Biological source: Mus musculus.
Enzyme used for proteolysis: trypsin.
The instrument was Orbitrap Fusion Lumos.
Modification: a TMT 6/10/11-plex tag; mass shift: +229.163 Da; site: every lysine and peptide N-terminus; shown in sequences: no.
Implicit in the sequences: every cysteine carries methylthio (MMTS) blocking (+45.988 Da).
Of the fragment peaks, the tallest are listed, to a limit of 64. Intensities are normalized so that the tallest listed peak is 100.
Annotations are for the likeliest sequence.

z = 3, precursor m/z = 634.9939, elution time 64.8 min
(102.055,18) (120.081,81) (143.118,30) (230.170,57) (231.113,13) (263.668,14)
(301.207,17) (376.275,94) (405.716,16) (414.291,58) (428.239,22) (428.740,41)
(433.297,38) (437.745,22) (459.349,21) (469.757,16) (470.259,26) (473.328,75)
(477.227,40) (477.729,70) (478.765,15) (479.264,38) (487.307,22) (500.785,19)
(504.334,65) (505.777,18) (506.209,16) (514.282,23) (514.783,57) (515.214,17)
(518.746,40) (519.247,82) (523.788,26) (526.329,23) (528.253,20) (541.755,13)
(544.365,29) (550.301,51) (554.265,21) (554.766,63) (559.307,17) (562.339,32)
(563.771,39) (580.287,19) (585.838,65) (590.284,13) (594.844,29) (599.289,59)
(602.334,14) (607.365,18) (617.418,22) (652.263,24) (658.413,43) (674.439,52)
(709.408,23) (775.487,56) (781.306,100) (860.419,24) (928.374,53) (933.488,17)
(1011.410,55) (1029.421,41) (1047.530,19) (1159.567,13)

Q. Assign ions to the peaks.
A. {"y1 +K": 376.275, "y2 +Q": 504.334, "y3 +L": 617.418, "y4 +G": 674.439, "y5 +T": 775.487, "b1 +A": 301.207, "b4 +DSC": 652.263, "b5 +E": 781.306, "b6 +F": 928.374, "b7 +T": 1029.421, "y2-NH3": 487.307, "b7-H2O": 1011.410, "E immonium": 102.055, "F immonium": 120.081, "tag ion": 230.170}

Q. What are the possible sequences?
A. ADSCEFTVTGLQK
Estimated confidence: secure
Alternative assignments: -

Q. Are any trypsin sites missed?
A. Zero missed sites.

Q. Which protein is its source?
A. Titin (Ttn, A2ASS6), residues 14932 to 14944.

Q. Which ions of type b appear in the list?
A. b1, b4, b5, b6 and b7.